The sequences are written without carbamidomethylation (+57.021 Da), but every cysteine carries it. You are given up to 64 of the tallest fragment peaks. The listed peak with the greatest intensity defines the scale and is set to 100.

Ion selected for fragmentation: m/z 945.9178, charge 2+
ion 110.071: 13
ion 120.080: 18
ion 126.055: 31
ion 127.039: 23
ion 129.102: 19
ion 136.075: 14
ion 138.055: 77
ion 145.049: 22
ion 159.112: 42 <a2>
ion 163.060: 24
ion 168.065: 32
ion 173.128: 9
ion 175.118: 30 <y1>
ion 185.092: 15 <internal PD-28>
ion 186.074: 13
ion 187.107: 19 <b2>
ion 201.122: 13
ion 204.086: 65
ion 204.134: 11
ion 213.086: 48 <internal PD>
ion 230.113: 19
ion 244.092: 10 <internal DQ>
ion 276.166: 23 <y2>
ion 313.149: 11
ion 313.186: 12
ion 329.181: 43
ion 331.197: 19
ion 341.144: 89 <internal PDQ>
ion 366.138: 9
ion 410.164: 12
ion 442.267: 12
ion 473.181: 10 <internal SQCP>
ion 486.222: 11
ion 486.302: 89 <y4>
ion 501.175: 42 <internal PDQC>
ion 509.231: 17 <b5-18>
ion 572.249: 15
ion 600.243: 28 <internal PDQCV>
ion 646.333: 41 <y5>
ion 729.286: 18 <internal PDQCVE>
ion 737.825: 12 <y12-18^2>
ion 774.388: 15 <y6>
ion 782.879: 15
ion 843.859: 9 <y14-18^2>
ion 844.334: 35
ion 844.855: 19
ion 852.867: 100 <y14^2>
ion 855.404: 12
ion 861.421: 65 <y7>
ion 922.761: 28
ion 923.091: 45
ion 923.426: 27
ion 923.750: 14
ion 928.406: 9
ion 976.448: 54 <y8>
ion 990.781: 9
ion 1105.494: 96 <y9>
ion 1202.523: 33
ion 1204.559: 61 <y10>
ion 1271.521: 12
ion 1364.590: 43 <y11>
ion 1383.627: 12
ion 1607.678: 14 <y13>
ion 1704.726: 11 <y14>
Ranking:
#1 SVPDQCVEDSQCPLTR (prob. 0.99)
Modifications: only the fixed ones
Calculated monoisotopic mass: 1889.8248 Da
Mass error: -2.0 ppm
Intensity explained: 55%
Organism: Homo sapiens
Measured neutral mass: 1889.821 Da

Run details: Species of origin: Homo sapiens. Sample conditions: material: sweat. The spectra were recorded with HCD fragmentation.